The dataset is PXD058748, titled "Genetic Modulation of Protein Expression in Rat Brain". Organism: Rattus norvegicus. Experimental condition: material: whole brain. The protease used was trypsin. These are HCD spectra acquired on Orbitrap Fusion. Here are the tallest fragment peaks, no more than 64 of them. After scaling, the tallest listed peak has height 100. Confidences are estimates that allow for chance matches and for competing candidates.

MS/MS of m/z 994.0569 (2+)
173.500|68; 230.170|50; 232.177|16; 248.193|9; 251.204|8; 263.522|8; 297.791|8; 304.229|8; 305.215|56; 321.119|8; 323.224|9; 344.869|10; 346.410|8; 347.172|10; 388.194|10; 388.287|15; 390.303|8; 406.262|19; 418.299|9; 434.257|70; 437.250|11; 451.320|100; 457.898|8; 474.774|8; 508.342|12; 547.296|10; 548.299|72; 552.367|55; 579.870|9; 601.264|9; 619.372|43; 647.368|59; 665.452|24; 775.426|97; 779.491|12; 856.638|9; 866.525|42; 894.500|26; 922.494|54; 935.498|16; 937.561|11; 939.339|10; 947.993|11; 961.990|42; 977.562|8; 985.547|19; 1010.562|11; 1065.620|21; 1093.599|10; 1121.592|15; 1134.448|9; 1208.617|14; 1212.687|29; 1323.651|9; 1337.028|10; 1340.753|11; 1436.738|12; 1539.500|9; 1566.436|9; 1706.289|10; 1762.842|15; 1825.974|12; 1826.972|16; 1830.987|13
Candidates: {"[TMTpro]-ENVQFAQSNLTK[TMTpro]": 0.99}
Modifications: a TMTpro tag on the N-terminus and a TMTpro tag on K12 | Precursor mass error: -2.0 ppm | Explained intensity: 61% | Bond coverage: 10 of 11 | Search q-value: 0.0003 | From protein: Potassium voltage-gated channel subfamily Q member 5 (Kcnq5, F1LY25) | Species: Rattus norvegicus | Measured neutral mass: 1986.099 Da
Peak annotations:
tag ion: 305.215
int. QFA: 347.172
a1: 406.262
b1: 434.257
y1: 451.320
b2: 548.299
y2: 552.367
a3: 619.372
b3: 647.368
y3: 665.452
b4: 775.426
y4: 779.491
y5: 866.525
a5: 894.500
b5: 922.494
y6-NH3: 977.562
precursor-NH3²⁺: 985.547
y7: 1065.620
a7: 1093.599
b7: 1121.592
b8: 1208.617
y8: 1212.687
y9: 1340.753